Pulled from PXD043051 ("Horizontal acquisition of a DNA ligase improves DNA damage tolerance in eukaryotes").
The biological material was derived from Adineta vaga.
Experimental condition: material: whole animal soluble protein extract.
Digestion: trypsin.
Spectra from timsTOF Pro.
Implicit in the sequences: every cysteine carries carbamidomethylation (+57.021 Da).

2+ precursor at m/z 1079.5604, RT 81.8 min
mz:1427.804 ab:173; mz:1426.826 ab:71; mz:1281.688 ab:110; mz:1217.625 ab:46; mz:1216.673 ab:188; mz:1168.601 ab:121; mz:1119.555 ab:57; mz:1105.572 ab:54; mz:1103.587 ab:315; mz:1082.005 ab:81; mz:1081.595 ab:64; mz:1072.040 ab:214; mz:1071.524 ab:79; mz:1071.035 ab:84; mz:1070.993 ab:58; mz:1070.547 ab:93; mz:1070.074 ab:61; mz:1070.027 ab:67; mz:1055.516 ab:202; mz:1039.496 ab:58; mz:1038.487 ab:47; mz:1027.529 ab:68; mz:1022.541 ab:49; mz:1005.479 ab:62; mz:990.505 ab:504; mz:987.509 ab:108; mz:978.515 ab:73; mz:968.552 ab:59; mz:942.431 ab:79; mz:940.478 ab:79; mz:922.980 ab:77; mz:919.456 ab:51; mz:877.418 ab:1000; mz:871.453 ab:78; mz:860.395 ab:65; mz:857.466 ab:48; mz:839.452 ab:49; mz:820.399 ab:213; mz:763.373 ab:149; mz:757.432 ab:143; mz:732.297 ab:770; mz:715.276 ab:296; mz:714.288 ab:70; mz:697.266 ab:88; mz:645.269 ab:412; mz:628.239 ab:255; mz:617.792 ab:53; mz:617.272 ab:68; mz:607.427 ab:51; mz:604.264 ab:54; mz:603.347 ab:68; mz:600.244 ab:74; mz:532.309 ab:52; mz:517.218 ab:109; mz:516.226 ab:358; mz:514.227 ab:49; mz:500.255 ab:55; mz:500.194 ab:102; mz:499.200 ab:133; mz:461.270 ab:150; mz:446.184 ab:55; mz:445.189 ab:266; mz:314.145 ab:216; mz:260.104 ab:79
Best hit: NAQMAESPLLLLGGCAANLSK (prob. 50%); else NAQMAESPLLLIGGCAANLSK (prob. 50%)
Precursor neutral mass: 2157.106 Da
Ions assigned, assuming the first: 314.145 b3, 445.189 b4, 461.270 y4, 499.200 b5-17, 516.226 b5, 532.309 y5, 603.347 y6, 617.272 a6, 628.239 b6-17, 645.269 b6, 714.288 b7-18, 715.276 b7-17, 732.297 b7, 757.432 y15(2+), 763.373 y7, 820.399 y8, 857.466 y17(2+), 860.395 y9-17, 877.418 y9, 922.980 y18(2+), 942.431 b9, 978.515 y19-17(2+), 990.505 y10, 1022.541 y20(2+), 1027.529 a10, 1038.487 b10-17, 1039.496 b10-17 M+1, 1055.516 b10, 1070.547 p-18(2+), 1071.035 p-17(2+), 1103.587 y11, 1168.601 b11, 1216.673 y12, 1281.688 b12, 1426.826 y14